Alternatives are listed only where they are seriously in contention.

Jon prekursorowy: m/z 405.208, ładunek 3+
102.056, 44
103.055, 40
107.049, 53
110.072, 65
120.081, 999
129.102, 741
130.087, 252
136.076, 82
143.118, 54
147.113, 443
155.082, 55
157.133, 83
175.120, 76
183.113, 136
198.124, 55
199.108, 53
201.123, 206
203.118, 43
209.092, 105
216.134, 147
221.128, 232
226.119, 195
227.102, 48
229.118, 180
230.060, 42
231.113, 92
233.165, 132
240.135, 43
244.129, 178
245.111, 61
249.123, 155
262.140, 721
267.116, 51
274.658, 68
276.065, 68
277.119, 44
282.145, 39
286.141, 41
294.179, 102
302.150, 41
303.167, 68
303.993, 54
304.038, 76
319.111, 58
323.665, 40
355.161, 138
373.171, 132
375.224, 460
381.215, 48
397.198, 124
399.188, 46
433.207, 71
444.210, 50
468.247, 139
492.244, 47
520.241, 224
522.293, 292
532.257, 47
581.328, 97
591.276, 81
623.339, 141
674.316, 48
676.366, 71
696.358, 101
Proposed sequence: DKEFATFIDK
Estimated probability: 99%
Chemical formula: C56H84N12O18
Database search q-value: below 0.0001
Species: Helicobacter cinaedi
Precursor neutral mass: 1212.602 Da
Fragment matches:
mz,ion
147.113,y(1)
262.140,y(2)
375.224,y(3)
522.293,y(4)
623.339,y(5)
244.129,b(2)
373.171,b(3)
520.241,b(4)
591.276,b(5)
129.102,y(1)-H2O
130.087,y(1)-NH3
245.111,y(2)-NH3
303.167,y(5)-H2O(2+)
676.366,y(6)-H2O
226.119,b(2)-H2O
227.102,b(2)-NH3
355.161,b(3)-H2O
674.316,b(6)-H2O
216.134,a(2)
492.244,a(4)
201.123,int. ID-CO
221.128,int. TF-CO
229.118,int. ID
231.113,int. TF-H2O
249.123,int. TF
277.119,int. EF
102.056,imm(E)
120.081,imm(F)

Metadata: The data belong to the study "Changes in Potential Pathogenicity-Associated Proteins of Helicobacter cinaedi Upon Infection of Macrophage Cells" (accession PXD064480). Sample from Helicobacter cinaedi CCUG 18818 = ATCC BAA-847. Recorded for this sample: strain: ATCC BAA-847. The digest was prepared with trypsin. Instrument of acquisition: Q Exactive HF.